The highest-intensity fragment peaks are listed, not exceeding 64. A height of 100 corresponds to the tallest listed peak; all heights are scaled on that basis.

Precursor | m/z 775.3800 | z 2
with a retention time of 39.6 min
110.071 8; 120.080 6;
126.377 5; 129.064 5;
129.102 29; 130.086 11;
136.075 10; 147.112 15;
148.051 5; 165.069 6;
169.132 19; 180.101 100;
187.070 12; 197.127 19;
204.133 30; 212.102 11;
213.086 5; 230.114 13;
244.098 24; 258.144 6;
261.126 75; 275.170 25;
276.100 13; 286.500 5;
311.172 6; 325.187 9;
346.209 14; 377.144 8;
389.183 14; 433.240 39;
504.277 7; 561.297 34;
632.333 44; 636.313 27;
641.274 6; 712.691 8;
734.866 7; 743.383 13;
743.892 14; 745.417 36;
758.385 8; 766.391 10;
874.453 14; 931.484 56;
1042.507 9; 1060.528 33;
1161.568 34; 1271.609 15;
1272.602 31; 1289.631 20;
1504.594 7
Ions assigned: [(147.112, "y1"), (204.133, "y2"), (275.170, "y3"), (346.209, "y4"), (433.240, "y5"), (504.277, "y6"), (561.297, "y7"), (632.333, "y8"), (745.417, "y9"), (874.453, "y10"), (931.484, "y11"), (1060.528, "y12"), (1161.568, "y13"), (1289.631, "y14"), (261.126, "b2"), (389.183, "b3"), (129.102, "y1-H2O"), (130.086, "y1-NH3"), (258.144, "y3-NH3"), (1042.507, "y12-H2O"), (1271.609, "y14-H2O"), (1272.602, "y14-NH3"), (636.313, "y14-H2O++"), (197.127, "b2-CH4SO"), (325.187, "b3-CH4SO"), (743.383, "p-CH4SO++"), (129.064, "int AG"), (187.070, "int EG"), (212.102, "int QT-H2O"), (230.114, "int QT"), (276.100, "int M(ox)Q")]
Leading candidate: LM(ox)QTEGELAGASAAGK, probability 0.99
Molecular formula: C63H108N18O25S
Monoisotopic mass: 1548.7454 Da
Precursor mass error: +0.0 ppm
Explained intensity: 73%
Bond coverage: 14 of 15
Precursor neutral mass: 1548.745 Da

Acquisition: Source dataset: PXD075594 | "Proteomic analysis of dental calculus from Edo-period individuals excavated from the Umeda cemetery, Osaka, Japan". Palaeoproteomic analysis of dental calculus from premodern commoners buried in an urban cemetery, used to identify dietary proteins and assess the accessibility of food items. Calculus from each individual was extracted separately, and EDTA and pellet fractions were analysed by LC-MS/MS alongside bone collagen stable isotope analysis. Experimental condition: organism: Homo sapiens; material: dental calculus (archaeological). enzyme=trypsin. Instrument: Q Exactive Plus (fragmentation by HCD).